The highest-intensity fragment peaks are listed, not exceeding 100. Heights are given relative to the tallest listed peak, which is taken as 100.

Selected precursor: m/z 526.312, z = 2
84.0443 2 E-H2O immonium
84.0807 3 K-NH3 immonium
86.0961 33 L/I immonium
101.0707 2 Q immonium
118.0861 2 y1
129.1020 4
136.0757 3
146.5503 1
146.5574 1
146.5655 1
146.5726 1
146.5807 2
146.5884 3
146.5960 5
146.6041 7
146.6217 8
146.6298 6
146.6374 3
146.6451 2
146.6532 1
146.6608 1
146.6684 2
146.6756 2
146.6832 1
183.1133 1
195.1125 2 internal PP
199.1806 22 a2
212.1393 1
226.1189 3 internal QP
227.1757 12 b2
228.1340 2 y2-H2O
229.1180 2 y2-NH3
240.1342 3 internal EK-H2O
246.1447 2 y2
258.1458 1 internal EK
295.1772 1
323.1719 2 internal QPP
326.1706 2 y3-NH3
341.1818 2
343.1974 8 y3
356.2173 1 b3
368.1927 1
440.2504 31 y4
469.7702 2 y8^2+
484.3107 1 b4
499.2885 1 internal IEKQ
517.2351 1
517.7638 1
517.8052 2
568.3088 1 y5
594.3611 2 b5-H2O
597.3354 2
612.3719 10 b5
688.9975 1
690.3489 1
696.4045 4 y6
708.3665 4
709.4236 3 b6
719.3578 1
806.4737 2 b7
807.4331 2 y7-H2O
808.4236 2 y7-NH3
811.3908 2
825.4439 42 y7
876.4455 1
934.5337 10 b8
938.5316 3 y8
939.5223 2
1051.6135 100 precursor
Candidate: IIEKQPPQV
Probability: 99%
Monoisotopic mass: 1050.6073 Da
Intensity explained: 80%
Backbone bonds with an ion: 8 of 8
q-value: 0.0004

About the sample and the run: The sample material stems from Homo sapiens. Sample details: run type: fraction series; strain: SK-N-MC expressing HLA-A*02:01; material: cells; health: Ewing sarcoma; treatment: untreated; extract: HLA class I peptides (bb7.2 immunoprecipitation); fraction: 2. The samples were not digested with a protease. MS/MS acquired on Orbitrap Fusion.